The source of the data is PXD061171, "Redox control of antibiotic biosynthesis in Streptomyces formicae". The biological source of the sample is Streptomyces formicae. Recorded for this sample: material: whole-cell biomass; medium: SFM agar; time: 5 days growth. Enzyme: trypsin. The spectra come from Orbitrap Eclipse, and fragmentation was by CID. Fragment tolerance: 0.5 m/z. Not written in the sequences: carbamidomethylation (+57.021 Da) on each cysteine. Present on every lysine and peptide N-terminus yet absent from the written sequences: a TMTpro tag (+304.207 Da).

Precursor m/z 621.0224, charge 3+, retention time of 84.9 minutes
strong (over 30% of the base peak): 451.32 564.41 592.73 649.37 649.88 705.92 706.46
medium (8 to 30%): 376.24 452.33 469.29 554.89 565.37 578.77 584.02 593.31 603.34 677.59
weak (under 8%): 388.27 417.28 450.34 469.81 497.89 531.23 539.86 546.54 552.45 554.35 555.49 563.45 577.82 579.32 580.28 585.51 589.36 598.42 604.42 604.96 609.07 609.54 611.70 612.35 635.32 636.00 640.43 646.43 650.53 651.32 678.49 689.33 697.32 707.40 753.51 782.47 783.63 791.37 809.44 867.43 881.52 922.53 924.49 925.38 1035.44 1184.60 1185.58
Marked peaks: 451.32 y1; 564.41 y2; 677.59 y3; 469.29 y5 2+; 497.89 y6 2+; 577.82 y7 2+; 376.24 b1; 867.43 b5; 924.49 b6; 1184.60 b8; 592.73 b8 2+; 649.37 b9 2+; 705.92 b10 2+; 603.34 b3-NH3; 584.02 b8-H2O 2+; 452.33 y1 13C; 565.37 y2 13C; 604.42 b3-NH3 13C; 678.49 y3 13C; 925.38 b6 13C; 1185.58 b8 13C
Match: APFSCGPYILK - 0.99
Chemical formula: C75[13C]14H139N15[15N]4O21S | Monoisotopic mass: 1860.0465 Da | Precursor mass error: -0.6 ppm | Share of listed intensity explained: 67% | Bond coverage: 7 of 10 | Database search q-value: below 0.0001 | Protein match: ABC transport protein BldKB (KY5_5222c, A0A291QEL2) | Protein positions: 248-258 | Neutral mass: 1860.045 Da